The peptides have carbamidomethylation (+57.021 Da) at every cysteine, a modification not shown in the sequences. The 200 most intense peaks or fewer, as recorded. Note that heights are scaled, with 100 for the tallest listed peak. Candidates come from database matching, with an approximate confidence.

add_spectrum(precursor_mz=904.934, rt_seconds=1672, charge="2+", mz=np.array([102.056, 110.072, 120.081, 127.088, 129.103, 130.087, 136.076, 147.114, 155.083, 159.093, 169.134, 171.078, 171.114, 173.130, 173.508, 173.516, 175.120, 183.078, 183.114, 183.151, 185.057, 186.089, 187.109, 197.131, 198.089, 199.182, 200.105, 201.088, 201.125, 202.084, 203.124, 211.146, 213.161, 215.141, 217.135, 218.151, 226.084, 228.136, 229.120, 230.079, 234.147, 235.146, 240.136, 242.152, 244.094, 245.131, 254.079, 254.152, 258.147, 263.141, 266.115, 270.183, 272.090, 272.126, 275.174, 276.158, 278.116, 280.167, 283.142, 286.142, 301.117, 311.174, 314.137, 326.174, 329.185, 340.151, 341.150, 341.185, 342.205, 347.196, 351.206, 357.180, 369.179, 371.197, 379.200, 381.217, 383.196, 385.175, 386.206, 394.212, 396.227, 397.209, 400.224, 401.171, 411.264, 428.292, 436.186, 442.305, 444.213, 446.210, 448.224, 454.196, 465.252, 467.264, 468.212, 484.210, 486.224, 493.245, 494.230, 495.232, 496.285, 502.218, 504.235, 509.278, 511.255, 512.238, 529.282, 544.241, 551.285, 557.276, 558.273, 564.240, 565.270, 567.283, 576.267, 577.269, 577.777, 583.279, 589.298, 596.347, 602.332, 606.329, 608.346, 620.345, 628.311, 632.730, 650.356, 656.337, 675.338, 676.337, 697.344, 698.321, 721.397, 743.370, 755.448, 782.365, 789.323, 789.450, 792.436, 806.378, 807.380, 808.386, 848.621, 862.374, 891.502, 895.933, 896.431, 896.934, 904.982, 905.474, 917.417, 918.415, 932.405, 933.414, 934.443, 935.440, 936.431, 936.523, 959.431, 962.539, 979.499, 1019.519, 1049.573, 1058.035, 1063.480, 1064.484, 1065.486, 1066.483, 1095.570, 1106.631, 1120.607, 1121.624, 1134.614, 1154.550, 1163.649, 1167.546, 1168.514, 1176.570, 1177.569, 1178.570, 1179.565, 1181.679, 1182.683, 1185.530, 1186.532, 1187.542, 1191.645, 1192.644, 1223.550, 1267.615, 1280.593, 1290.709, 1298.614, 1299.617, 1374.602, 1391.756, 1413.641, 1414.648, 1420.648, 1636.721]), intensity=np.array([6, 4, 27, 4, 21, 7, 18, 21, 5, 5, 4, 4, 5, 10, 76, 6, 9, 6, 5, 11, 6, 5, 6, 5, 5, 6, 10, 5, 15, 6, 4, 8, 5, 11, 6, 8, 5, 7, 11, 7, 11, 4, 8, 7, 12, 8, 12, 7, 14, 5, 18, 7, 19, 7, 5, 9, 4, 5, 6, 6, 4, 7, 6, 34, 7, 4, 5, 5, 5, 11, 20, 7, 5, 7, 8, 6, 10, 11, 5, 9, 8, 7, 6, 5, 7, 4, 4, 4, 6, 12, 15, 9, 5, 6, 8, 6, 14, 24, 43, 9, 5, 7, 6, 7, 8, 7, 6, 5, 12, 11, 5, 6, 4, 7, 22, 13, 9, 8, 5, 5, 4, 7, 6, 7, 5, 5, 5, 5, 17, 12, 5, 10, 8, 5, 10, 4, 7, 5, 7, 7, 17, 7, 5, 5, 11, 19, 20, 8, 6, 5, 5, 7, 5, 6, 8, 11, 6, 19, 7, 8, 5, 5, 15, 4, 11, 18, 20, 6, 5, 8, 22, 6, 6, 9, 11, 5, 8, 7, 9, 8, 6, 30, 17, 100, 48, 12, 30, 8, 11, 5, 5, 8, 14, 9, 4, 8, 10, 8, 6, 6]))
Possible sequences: {"QGPLDIPENFWDYSK": "99%"}
Modifications: none; Molecular formula: C84H117N19O26; Backbone bonds with an ion: 12 of 14; Protein: Uncharacterized WD repeat-containing protein YNL035C (YNL035C, P53962); Location: 324-338; Measured neutral mass: 1807.853 Da; Order not shown by the fragments: Q1-G2, N9-F10
Identified fragments: 102.056 -> E immonium; 120.081 -> F immonium; 129.103 -> y1-H2O; 130.087 -> y1-NH3; 136.076 -> Y immonium; 147.114 -> y1; 159.093 -> W immonium; 186.089 -> b2; 234.147 -> y2; 266.115 -> b3-NH3; 283.142 -> b3; 326.174 -> PLD internal; 341.150 -> PEN internal; 342.205 -> LDI internal; 379.200 -> b4-NH3; 383.196 -> GPLD internal; 396.227 -> b4; 397.209 -> y3; 493.245 -> b5-H2O; 494.230 -> b5-NH3; 495.232 -> b5-NH3 13C; 511.255 -> b5; 512.238 -> y4; 606.329 -> b6-H2O; 698.321 -> y5; 721.397 -> b7; 789.323 -> PENFWD internal; 895.933 -> prec-H2O 2+; 896.431 -> prec-H2O 2+ 13C; 896.934 -> prec-H2O 2+ 13C2; 959.431 -> y7; 1185.530 -> y9; 1186.532 -> y9 13C; 1187.542 -> y9 13C2; 1280.593 -> b11-NH3; 1298.614 -> y10; 1299.617 -> y10 13C; 1413.641 -> y11; 1414.648 -> y11 13C
Probable second peptide in the scan: DSSITVAGSSGLSENEIEQMVNDAEK, charge 3, m/z 904.09; its peaks: 276.158 -> y2; 347.196 -> y3; 504.235 -> b5; 576.267 -> y5; 675.338 -> y6; 806.378 -> y7; 934.443 -> y8; 1063.480 -> y9; 1176.570 -> y10

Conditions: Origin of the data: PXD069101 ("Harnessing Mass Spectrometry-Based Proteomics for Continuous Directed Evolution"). The analysed material came from Saccharomyces cerevisiae. Yeast OrthoRep populations carrying the Arabidopsis methionine synthases AtMS1 or AtMS2 were continuously evolved under rising selenomethionine in methionine-free medium. Label-free untargeted proteomics compared evolved with unevolved (starter) populations of each enzyme to assess target enzyme abundance and host methionine metabolic adaptation. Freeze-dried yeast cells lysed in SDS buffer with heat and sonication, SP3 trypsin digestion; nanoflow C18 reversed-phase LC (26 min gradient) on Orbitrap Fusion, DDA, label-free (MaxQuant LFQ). Sample details: method: nano C18 LC, Orbitrap Fusion DDA, label-free. Digestion was done with trypsin. The peptide ions were fragmented by HCD.